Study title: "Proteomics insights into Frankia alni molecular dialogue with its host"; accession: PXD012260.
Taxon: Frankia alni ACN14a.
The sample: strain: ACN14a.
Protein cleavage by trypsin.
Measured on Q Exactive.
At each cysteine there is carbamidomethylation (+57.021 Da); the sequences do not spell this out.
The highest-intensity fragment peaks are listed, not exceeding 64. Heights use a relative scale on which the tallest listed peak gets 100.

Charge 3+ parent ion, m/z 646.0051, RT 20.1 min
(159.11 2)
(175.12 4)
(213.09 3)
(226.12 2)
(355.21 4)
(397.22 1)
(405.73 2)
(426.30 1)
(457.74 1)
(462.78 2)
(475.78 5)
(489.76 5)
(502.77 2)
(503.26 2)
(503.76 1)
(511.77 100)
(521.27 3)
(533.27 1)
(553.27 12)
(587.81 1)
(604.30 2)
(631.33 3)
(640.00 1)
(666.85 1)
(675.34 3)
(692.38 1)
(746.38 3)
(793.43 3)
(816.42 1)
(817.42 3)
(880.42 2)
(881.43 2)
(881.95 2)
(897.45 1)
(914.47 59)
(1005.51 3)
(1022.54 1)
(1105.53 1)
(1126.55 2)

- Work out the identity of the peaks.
  175.12 = y1 | 533.27 = y4 | 604.30 = y5 | 675.34 = y6 | 746.38 = y7 | 817.42 = y8 | 914.47 = y9 | 457.74 = y9^2 | 1126.55 = y11 | 426.30 = b3 | 355.21 = b6^2 | 405.73 = b7^2 | 1022.54 = b9 | 511.77 = b9^2 | 631.33 = b12^2 | 666.85 = b13^2 | 881.43 = b17^2 | 897.45 = y9-NH3 | 692.38 = b6-NH3 | 793.43 = b7-NH3 | 397.22 = b7-NH3^2 | 1005.51 = b9-NH3 | 502.77 = b9-H2O^2 | 503.26 = b9-NH3^2 | 640.00 = precursor-H2O^3 | 213.09 = internal PD

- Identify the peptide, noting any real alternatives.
  LRRPGETPDPAAAATQER
Est. probability: 0.99